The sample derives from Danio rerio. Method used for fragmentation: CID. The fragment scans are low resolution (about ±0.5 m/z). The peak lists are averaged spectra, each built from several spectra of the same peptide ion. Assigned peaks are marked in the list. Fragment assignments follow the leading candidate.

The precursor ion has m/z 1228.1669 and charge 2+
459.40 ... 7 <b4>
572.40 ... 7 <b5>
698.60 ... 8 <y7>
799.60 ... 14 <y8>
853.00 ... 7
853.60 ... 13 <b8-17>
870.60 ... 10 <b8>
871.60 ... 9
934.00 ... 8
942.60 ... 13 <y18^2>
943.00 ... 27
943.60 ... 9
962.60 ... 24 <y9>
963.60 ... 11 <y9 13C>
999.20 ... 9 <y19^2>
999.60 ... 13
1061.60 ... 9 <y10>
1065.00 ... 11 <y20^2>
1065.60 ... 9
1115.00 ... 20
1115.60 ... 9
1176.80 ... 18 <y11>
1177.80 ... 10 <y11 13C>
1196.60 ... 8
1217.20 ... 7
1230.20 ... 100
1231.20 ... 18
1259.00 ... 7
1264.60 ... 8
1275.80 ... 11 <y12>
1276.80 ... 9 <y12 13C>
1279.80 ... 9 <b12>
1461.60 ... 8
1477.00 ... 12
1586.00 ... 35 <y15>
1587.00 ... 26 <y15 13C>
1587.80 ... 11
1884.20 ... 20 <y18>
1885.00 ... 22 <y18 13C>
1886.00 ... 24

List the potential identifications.
IITMLPSNPNVVDVYTGPNGILK (confidence 0.99)

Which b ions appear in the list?
b4, b5, b8 and b12.

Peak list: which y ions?
y7, y8, y9, y10, y11, y12, y15, y18, y19 and y20.

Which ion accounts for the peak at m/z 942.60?
m/z 942.60 is labelled y18^2, which refers to the last 18 residues (PSNPNVVDVYTGPNGILK), charge 2+.